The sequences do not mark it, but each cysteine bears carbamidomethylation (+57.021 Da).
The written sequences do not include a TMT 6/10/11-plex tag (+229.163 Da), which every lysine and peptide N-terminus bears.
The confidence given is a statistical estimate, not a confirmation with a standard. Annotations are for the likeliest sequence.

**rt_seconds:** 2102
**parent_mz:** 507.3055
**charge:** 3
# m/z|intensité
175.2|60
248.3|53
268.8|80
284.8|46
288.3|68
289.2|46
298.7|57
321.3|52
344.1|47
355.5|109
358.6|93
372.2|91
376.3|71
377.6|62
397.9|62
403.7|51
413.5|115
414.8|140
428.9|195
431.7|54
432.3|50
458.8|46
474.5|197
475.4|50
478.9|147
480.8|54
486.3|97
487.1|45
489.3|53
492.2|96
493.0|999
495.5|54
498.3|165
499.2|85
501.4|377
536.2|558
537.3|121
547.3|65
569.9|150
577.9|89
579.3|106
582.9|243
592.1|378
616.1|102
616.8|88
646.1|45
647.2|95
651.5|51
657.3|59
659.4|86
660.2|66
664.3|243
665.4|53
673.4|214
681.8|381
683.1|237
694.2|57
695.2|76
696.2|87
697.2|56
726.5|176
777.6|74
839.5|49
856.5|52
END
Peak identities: y1+ (175.2); b4++ (372.2); b5++ (428.9); b6++ (493.0); parent-H2O+++ (501.4); y4+ (536.2); y4+ iso1 (537.3); b3-NH3+ (579.3); b8-H2O++ (582.9); b8++ (592.1); y5+ (664.3); y5+ iso1 (665.4); b9++ (673.4); b4-NH3+ (726.5); y6+ (777.6); b5+ (856.5)
What it could be:
1. RPLFLQPTYR (prob. 0.99)
Modifications: only the fixed ones
Formula: C69[13C]4H115N18[15N]O16
Theoretical neutral mass: 1518.8874 Da
Error: +4.8 ppm
Explained intensity: 49%
Backbone bonds with an ion: 5 of 9
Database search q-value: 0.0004
Source protein: Paladin (PALD1, Q9ULE6)
Protein's organism: Homo sapiens
Observed mass: 1518.895 Da
Residues whose order the peaks leave open: R1-F4, P7-T8

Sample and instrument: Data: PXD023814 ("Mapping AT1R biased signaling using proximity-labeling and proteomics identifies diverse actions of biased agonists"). Sample origin: Homo sapiens. Conditions of this sample: material: cells (streptavidin-enriched proximity-labeled proteins); genotype: doxycycline-inducible AT1R-APEX overexpression; extract: biotin-streptavidin enrichment; method: TMT multiplexed labeling, Orbitrap. Cleavage enzyme: trypsin. Fragmentation by CID. Expect fragment mass errors of up to 0.5 m/z.